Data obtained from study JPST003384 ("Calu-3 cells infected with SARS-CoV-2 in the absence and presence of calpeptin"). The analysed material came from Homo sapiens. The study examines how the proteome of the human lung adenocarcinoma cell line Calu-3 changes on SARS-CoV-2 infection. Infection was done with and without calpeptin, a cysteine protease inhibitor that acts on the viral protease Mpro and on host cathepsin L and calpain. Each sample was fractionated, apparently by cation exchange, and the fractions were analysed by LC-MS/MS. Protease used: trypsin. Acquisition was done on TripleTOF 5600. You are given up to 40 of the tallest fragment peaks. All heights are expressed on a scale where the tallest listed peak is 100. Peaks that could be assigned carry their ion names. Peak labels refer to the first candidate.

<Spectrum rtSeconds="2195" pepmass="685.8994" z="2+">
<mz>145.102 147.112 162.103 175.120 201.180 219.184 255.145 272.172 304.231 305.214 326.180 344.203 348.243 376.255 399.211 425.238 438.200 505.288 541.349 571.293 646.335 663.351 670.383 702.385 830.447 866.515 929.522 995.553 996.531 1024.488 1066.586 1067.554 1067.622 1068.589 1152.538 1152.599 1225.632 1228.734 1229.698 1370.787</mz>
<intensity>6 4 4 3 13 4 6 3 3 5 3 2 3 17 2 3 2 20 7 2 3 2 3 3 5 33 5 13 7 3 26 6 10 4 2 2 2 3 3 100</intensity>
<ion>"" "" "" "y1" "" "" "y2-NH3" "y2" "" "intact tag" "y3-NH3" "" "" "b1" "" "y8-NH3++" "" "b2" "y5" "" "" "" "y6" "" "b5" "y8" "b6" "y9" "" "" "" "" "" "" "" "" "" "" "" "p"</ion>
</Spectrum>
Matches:
1) (+304.21)-AEPVEVVAPR | 0.99
Mods: an iTRAQ 8-plex tag on the N-terminus
Share of listed intensity explained: 65%
Protein match: Poly [ADP-ribose] polymerase 1 (PARP1, P09874)
Location: 487-496